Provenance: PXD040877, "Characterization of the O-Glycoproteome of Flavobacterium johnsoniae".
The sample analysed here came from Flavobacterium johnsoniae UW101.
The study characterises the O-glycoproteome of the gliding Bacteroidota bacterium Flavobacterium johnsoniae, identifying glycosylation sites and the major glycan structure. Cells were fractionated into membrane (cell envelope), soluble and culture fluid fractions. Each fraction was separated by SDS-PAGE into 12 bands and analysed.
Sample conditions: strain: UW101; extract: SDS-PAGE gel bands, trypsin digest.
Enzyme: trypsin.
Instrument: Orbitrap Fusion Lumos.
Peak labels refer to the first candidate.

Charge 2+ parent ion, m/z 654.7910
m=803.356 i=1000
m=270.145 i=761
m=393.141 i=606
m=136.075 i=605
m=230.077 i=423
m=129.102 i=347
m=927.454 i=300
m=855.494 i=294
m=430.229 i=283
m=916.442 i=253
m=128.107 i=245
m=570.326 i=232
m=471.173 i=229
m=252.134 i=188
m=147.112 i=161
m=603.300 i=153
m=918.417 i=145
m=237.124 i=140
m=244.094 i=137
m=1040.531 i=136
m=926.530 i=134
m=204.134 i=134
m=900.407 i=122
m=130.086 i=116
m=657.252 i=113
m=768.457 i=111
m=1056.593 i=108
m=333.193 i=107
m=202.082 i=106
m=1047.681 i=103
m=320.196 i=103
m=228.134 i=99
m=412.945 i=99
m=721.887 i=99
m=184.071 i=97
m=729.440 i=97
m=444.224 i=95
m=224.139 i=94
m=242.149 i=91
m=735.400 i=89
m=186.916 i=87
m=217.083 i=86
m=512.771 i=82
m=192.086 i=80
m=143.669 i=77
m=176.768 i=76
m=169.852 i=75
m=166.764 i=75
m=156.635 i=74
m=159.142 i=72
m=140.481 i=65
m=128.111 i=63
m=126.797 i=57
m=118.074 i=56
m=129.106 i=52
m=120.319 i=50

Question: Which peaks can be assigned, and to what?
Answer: y1-H2O 129.102, y1-NH3 130.086, Imm-Y 136.075, y1 147.112, a2 202.082, b2 230.077, y2 333.193, b3 393.141, y3-H2O 444.224, internal-PEDE 471.173, internal-PEDEW 657.252, y6 803.356, y7 916.442

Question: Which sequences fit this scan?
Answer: NDYIPEDEWK
Match confidence: near certain

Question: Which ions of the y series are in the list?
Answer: y1, y2, y6 and y7.

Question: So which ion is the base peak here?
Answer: The ion observed at m/z 803.356 is y6. It represents the last 6 residues (PEDEWK), charge 1+.

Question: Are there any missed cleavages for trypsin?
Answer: Missed cleavages: none.

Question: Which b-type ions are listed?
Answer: b2 and b3.